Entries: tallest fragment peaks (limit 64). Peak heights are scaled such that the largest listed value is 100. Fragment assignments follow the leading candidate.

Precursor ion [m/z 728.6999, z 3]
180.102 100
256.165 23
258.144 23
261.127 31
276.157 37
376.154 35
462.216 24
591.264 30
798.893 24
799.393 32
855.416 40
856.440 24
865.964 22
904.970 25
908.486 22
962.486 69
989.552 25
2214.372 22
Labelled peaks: 258.144 y(2)-H2O+, 261.127 b(2)+, 276.157 y(2)+, 376.154 b(3)+, 462.216 y(4)+, 591.264 y(5)+, 798.893 y(15)++, 799.393 y(15)++ iso1, 904.970 y(17)++, 962.486 y(18)++
Putative IDs:
#1 IM[+15.9949]DVLGRPIDEAGPIEADEK	probable, 90%
Molecular formula: C93H154N24O34S | Precursor error: -0.1 ppm | Intensity explained: 54% | Bond coverage: 6 of 19 | Protein's organism: Cupriavidus metallidurans | Stretches of unproven order: I1-M2, V4-L5, G6-I15, A17-D18, E19-K20

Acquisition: This one is from Cupriavidus metallidurans CH34. Conditions of this sample: medium: Tris-buffered mineral salt medium with sodium gluconate. Peptides were generated by digestion with trypsin. The measurements used Orbitrap Exploris 480 as the mass spectrometer and HCD for fragmentation.